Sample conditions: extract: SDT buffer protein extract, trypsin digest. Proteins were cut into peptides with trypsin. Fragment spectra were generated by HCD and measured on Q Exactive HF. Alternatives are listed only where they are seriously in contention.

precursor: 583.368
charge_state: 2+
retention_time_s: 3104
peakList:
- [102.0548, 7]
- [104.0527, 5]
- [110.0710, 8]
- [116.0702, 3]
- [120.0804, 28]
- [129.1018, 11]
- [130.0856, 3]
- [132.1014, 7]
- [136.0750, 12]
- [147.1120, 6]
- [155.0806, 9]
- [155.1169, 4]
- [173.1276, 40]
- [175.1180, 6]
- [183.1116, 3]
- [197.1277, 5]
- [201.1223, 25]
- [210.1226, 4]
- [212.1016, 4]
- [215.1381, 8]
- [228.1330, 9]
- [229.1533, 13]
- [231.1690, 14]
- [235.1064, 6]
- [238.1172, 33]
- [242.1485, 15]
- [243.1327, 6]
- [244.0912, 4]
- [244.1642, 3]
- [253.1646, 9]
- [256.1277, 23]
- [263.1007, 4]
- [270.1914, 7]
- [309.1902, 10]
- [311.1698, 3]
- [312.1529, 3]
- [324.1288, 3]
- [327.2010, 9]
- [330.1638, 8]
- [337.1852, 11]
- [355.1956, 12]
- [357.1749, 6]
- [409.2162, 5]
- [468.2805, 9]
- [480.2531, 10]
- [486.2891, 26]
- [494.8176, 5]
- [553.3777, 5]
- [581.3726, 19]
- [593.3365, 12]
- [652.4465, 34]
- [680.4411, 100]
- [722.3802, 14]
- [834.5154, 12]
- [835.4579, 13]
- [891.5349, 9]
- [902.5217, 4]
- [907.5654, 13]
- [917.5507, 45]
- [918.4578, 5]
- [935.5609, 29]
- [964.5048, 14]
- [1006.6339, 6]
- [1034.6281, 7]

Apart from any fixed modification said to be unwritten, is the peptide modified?
No.

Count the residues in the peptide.
11 residues long.

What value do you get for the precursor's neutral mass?
It is 1164.721 Da, since (m/z − 1.00728) × 2 gives that value.

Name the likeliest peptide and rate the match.
LRPTIVPGTVL, 99%

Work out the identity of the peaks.
132.1014  y1
231.1690  y2
238.1172  internal-PGT-H2O
253.1646  b2-NH3
256.1277  internal-PGT
270.1914  b2
355.1956  internal-VPGT
468.2805  b9^2+
486.2891  y5
553.3777  a5
581.3726  b5
652.4465  a6
680.4411  b6
834.5154  b8
907.5654  a9
917.5507  b9-H2O
935.5609  b9
1006.6339  a10
1034.6281  b10

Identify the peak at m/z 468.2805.
The annotation at m/z 468.2805 is b9^2+, which stands for the first 9 residues (LRPTIVPGT), charge 2+.

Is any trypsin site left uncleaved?
No missed sites.

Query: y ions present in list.
y1, y2 and y5.

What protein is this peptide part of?
Large ribosomal subunit protein eL6 (LOC116291922, A0A6P8HF32, Actinia tenebrosa), residues 93 to 103.